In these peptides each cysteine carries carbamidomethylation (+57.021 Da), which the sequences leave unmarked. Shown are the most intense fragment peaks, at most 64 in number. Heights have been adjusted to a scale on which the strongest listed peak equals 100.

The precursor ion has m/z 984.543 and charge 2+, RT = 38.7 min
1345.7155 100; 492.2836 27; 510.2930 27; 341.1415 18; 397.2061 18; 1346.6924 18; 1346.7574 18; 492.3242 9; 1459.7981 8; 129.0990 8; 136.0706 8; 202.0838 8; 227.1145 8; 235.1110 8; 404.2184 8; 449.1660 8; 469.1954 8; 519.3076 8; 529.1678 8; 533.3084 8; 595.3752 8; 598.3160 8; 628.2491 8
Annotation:
mz,ion
1345.7155,y12
397.2061,b4
510.2930,b5 +I
492.2836,b5-H2O
Sequence: (pyro)-QAITIIPQDPTLFTGTIR, probability 0.60
Measured neutral mass: 1967.071 Da

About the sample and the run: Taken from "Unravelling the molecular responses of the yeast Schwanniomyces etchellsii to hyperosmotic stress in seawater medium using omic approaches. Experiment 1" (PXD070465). Experimental condition: organism: Schwanniomyces etchellsii; strain: CECT 11406; material: yeast cells. Peptides were produced with trypsin as the protease. The data come from TripleTOF 6600+.